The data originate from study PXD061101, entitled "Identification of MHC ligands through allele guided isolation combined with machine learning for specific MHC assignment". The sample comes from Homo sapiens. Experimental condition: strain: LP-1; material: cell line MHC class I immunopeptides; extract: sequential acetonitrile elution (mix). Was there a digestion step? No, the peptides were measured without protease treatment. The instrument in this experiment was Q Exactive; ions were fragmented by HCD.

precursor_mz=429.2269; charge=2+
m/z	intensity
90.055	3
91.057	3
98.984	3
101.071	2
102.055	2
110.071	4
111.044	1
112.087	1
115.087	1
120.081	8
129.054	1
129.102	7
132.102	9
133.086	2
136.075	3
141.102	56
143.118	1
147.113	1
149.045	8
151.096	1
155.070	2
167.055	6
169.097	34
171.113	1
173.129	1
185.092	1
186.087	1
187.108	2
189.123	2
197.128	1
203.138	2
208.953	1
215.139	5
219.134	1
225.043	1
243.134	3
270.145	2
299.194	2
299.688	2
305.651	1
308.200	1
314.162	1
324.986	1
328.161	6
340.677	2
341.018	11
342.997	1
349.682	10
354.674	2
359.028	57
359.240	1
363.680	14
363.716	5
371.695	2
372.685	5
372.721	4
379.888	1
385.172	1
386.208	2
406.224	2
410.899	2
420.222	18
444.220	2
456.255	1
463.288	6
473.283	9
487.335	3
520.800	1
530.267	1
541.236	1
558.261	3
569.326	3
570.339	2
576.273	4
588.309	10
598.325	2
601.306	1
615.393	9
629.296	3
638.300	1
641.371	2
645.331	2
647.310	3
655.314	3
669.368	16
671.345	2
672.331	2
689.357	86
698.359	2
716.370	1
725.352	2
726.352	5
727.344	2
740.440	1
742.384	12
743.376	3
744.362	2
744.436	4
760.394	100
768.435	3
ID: PATDRNAL [0.99]
Elemental formula: C35H60N12O13; Precursor error: -1.2 ppm; Share of listed intensity explained: 59%; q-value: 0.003; Neutral mass: 856.439 Da; Residues the ladder does not order: R5-N6
Explained peaks: 112.09 (imm R-17); 132.10 (y1); 141.10 (a2); 169.10 (b2); 186.09 (int(NA)); 203.14 (y2); 270.15 (b3); 328.16 (b6(2+)); 354.67 (b7-18(2+)); 363.68 (b7(2+)); 371.70 (y7-18(2+)); 385.17 (b4); 420.22 (prec-18(2+)); 444.22 (int(ATDR)); 456.26 (y4-17); 473.28 (y4); 588.31 (y5); 655.31 (b6); 671.35 (y6-18); 672.33 (y6-17); 689.36 (y6); 698.36 (a7); 726.35 (b7); 742.38 (y7-18); 760.39 (y7)